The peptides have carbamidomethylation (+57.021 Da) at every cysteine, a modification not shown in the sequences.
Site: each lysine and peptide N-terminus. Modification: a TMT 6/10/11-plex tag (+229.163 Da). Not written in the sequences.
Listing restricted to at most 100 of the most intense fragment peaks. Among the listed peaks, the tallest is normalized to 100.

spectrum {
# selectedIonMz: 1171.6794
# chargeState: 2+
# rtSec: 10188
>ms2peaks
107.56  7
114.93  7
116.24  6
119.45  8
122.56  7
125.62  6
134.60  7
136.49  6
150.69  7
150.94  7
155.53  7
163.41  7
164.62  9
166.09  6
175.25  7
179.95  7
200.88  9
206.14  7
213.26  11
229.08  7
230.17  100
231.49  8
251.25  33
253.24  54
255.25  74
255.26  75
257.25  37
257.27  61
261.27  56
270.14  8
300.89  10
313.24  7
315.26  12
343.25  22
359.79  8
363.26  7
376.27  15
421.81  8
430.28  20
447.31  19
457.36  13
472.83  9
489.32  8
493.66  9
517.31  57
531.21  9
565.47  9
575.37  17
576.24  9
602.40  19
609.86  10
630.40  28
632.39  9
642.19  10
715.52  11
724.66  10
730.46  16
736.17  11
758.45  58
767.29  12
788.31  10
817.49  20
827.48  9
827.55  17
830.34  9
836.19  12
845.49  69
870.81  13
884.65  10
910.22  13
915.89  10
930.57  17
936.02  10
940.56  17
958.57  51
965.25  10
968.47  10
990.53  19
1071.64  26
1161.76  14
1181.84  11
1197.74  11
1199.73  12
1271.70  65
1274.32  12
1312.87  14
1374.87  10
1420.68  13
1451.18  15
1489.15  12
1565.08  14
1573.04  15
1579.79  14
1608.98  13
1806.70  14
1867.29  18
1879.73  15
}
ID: ISSIQSIIPALETANQAK, high, 99%
Modifications: only the fixed ones | Elemental formula: C98[13C]8H182N24[15N]2O32 | Precursor mass error: -7.7 ppm | Bonds covered: 12 of 17 | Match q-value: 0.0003 | Protein: Chaperonin GroEL (MGAL_10B065034, A0A8B6GSX9) | Position in protein: 249-266 | Protein's organism: Mytilus galloprovincialis | Neutral mass: 2341.344 Da | Order not shown by the fragments: P9-L11, E12-N15
Annotation:
m/z 230.17: intact tag
m/z 315.26: a1
m/z 343.25: b1
m/z 376.27: y1
m/z 430.28: b2
m/z 447.31: y2
m/z 489.32: a3
m/z 517.31: b3
m/z 575.37: y3
m/z 602.40: a4
m/z 630.40: b4
m/z 730.46: a5
m/z 758.45: b5
m/z 817.49: a6
m/z 827.48: b6-H2O
m/z 845.49: b6
m/z 940.56: b7-H2O
m/z 958.57: b7
m/z 990.53: y7
m/z 1071.64: b8
m/z 1271.70: y10

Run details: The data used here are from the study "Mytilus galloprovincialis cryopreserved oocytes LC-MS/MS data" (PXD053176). The sample is from Mytilus galloprovincialis. The digest was prepared with trypsin. Mass spectrometer used: LTQ Orbitrap Elite.